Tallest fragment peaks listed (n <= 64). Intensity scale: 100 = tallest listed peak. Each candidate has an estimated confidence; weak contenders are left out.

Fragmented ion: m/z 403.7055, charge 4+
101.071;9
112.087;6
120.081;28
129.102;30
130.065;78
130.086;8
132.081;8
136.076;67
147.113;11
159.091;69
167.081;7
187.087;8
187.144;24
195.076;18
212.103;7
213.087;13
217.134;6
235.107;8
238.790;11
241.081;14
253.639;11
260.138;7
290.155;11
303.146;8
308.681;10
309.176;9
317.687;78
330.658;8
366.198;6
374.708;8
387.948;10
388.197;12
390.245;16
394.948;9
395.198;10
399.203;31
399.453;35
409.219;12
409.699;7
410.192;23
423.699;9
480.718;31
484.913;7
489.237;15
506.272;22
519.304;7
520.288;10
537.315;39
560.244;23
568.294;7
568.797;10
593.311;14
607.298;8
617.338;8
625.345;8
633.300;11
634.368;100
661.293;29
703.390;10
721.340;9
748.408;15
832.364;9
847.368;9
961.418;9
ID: QEYRTWNPFRSK
Match probability: 90%
Other contenders: -
Modifications: none
Precursor error: -1.5 ppm
Explained intensity: 65%
Bonds covered: 5 of 11
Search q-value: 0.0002
From protein: RNA 2'-O-methyltransferase FBLL1 (FBLL1, A6NHQ2)
Residues: 144-155
Order taken from the database: Q1-W6, R10-S11
Fragment annotation: y5 (634.37), y5++ (317.69), W immonium (159.09), Y immonium (136.08), y4 (537.32), parent-NH3++++ (399.45), b7-H2O++ (480.72), parent-H2O++++ (399.20), y1-H2O (129.10), b5-NH3 (661.29), F immonium (120.08), b4-NH3 (560.24), y3 (390.25), b11+++ (489.24), y6 (748.41), b2-NH3 (241.08), y1 (147.11), y5-H2O++ (308.68), y4-NH3 (520.29), b7-NH3 (961.42), b6-H2O++ (423.70), a1 (101.07), b6-NH3 (847.37), y5-NH3++ (309.18), int YRTW (607.30), y1-NH3 (130.09), y6++ (374.71), y5-NH3 (617.34), b5-H2O++ (330.66), int NP (212.10), y4-H2O (519.30), R-NH3 immonium (112.09), y6-NH3++ (366.20)

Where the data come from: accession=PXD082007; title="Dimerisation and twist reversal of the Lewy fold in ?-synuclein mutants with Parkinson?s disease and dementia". The biological material was derived from Homo sapiens. The sample: material: brain; extract: sarkosyl-insoluble fraction; method: label-free LC-MS/MS, Q Exactive Plus. The proteins underwent trypsin digestion. Note that fragmentation was by HCD.